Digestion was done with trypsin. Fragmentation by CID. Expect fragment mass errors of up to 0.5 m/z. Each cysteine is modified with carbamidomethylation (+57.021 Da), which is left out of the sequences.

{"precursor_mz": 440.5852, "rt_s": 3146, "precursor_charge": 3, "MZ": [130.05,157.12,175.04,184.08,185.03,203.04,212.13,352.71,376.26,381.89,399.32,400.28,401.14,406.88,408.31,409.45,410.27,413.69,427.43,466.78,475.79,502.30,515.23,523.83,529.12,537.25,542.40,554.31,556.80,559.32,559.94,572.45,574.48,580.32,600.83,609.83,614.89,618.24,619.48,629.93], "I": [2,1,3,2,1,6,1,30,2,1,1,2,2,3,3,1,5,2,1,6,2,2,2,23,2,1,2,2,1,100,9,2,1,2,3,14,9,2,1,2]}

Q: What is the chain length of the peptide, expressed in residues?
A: Number of residues: 11.

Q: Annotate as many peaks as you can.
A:
| m/z | ion |
|---|---|
| 352.71 | y5++ |
| 410.27 | y6++ +D |
| 466.78 | y7++ +L |
| 523.83 | y8++ +N |
| 559.32 | y9++ +A |
| 609.83 | y10++ +T |
| 203.04 | b2+ +TT |
| 600.83 | y10-H2O++ |

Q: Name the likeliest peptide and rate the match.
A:
1. TTANLDLFLRR (confidence 0.99)

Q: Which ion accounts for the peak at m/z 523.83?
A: m/z 523.83 = y8++; the last 8 residues (NLDLFLRR), charge 2+.

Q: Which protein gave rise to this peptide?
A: Rap guanine nucleotide exchange factor 4 (Rapgef4, Q9EQZ6, Mus musculus), residues 809 to 819 (shared; other genes: 1).

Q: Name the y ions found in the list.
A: y5, y6, y7, y8, y9 and y10.

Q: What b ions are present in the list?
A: b2.